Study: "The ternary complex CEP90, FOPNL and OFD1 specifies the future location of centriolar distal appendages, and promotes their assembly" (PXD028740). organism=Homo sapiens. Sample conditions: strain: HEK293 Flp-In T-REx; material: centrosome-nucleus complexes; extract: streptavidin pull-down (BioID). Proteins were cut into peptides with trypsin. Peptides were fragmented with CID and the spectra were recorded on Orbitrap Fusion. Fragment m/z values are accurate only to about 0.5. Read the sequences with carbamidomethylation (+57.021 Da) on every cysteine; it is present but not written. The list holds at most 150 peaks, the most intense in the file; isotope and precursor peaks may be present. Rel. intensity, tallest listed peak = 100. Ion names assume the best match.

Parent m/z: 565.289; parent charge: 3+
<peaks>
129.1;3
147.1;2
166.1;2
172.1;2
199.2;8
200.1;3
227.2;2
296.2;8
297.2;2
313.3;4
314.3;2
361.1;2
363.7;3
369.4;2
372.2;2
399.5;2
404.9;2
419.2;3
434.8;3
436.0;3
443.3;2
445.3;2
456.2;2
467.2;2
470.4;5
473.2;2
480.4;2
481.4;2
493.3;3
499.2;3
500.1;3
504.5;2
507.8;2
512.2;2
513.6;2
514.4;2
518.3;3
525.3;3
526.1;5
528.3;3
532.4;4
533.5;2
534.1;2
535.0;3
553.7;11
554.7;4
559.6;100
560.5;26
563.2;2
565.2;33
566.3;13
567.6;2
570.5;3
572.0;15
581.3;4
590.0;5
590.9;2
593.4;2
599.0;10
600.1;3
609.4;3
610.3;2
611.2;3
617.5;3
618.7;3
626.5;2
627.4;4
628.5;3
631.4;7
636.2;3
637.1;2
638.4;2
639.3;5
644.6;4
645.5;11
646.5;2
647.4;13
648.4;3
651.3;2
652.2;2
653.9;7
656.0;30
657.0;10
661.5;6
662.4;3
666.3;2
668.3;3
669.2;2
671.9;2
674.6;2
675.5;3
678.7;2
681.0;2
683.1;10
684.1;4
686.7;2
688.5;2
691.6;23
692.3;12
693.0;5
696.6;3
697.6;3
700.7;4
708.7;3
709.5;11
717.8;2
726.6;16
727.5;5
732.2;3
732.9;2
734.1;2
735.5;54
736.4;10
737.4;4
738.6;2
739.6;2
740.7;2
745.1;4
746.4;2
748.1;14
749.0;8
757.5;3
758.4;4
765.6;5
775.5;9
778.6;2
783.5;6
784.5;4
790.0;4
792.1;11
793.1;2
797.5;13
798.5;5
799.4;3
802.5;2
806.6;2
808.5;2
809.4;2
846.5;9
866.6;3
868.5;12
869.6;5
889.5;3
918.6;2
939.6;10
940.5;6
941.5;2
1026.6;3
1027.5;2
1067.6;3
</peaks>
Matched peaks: 296.2 b3-NH3; 313.3 b3; 518.3 y4; 559.6 prec-H2O+++; 599.0 y11++; 627.4 b6; 656.0 y12++; 691.6 y13++; 709.5 y6-NH3; 726.6 y6; 727.5 y6 13C; 748.1 y14++; 797.5 y7; 798.5 y7 13C; 868.5 y8; 869.6 y8 13C; 939.6 y9; 940.5 y9 13C; 1067.6 y10
Possible identities:
  QALANEQAAAAHELEK, 99%
PTMs: none | Chemical formula: C71H116N22O26 | Theoretical neutral mass: 1692.8431 Da | Bonds covered: 10 of 15 | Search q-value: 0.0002 | Protein: Kinectin (KTN1, Q86UP2) | Position in protein: 655-670 | Organism: Homo sapiens | Measured neutral mass: 1692.845 Da | Termini: one end was not made by the enzyme